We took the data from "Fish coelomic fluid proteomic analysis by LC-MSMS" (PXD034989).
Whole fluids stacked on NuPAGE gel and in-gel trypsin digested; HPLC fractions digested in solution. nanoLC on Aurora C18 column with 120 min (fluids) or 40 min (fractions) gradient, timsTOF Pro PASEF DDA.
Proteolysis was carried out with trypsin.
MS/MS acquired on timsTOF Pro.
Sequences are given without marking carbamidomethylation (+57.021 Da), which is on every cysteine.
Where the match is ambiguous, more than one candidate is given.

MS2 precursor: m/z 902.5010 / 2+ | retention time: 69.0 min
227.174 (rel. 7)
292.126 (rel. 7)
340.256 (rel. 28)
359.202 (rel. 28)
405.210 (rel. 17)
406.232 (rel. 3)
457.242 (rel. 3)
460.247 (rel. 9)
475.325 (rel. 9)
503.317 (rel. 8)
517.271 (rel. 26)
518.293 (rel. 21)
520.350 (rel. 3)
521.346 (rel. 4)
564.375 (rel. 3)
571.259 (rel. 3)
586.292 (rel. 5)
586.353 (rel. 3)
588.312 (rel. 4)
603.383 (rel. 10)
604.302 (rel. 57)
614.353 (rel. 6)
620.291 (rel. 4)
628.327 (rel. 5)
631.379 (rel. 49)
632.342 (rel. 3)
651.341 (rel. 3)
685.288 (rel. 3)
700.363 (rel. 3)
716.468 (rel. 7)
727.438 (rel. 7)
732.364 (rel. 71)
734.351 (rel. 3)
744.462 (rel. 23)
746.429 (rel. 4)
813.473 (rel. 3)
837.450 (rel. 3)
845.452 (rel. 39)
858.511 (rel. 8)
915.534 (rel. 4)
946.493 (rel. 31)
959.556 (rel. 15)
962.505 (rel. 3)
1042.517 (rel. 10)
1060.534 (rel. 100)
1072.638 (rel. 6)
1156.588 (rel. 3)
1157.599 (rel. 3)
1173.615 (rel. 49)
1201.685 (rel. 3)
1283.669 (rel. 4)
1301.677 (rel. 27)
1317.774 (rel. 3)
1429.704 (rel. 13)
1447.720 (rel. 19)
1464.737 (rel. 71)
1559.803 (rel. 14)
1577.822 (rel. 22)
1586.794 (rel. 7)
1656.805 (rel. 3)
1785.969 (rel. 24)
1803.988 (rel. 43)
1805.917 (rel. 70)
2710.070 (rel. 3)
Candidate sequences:
  LLIYQINTLQSGTPSR (confidence 0.99)
Modified residues: none
Molecular formula: C80H134N22O25
Monoisotopic mass: 1802.9890 Da
Precursor mass error: -0.9 ppm
Share of listed intensity explained: 82%
Cleavages seen: 12 of 15
Neutral mass: 1802.987 Da
Explained peaks: [(359.202, "y3"), (460.247, "y4"), (517.271, "y5"), (604.302, "y6"), (732.364, "y7"), (845.452, "y8"), (946.493, "y9"), (1060.534, "y10"), (1173.615, "y11"), (1301.677, "y12"), (651.341, "y12(2+)"), (1464.737, "y13"), (1577.822, "y14"), (227.174, "b2"), (340.256, "b3"), (503.317, "b4"), (631.379, "b5"), (744.462, "b6"), (858.511, "b7"), (959.556, "b8"), (1072.638, "b9"), (586.292, "y6-H2O"), (1042.517, "y10-H2O"), (1156.588, "y11-NH3"), (1283.669, "y12-H2O"), (1447.720, "y13-NH3"), (1559.803, "y14-H2O"), (837.450, "y15-NH3(2+)"), (614.353, "b5-NH3"), (727.438, "b6-NH3"), (475.325, "a4"), (603.383, "a5"), (716.468, "a6"), (1803.988, "precursor"), (292.126, "int. YQ"), (405.210, "int. IYQ"), (457.242, "int. QINT"), (518.293, "int. LIYQ"), (1157.599, "y11-NH3 isotope")]